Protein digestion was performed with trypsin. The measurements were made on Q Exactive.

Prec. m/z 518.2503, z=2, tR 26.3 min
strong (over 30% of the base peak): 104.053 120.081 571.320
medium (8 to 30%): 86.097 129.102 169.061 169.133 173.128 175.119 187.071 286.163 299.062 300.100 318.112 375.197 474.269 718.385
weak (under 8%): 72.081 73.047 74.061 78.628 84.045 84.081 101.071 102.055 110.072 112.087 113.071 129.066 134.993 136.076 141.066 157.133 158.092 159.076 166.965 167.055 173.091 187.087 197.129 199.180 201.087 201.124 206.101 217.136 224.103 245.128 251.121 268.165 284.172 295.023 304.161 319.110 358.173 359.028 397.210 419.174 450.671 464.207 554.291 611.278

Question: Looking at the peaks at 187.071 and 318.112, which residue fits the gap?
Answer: The match is methionine (M): gap 131.041, residue mass 131.040.

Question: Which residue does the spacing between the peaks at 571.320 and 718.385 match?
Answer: Peak-to-peak difference 147.065; matches phenylalanine (F), residue mass 147.068.

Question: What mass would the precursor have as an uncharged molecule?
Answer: A neutral mass of 1034.486 Da follows from (m/z − 1.00728) × 2.

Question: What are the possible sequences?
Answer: EGMFPVAER
Probability correct: 99%

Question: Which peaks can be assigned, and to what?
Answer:
ion	m/z
y1 +R	175.119
y2 +E	304.161
y3 +A	375.197
y4 +V	474.269
y5 +P	571.320
y5^2	286.163
y6 +F	718.385
b2 +EG	187.071
b3 +M	318.112
y1-NH3	158.092
y3-NH3	358.173
y5-NH3	554.291
b2-H2O	169.061
b3-H2O	300.100
a1	102.055
a2	159.076
int(PV-CO)	169.133
int(AE-CO)	173.091
int(PV)	197.129
int(AE)	201.087
int(FP)	245.128
int(PVA)	268.165
int(PVAE)	397.210
V immonium	72.081
E-H2O immonium	84.045
M immonium	104.053
R-NH3 immonium	112.087
F immonium	120.081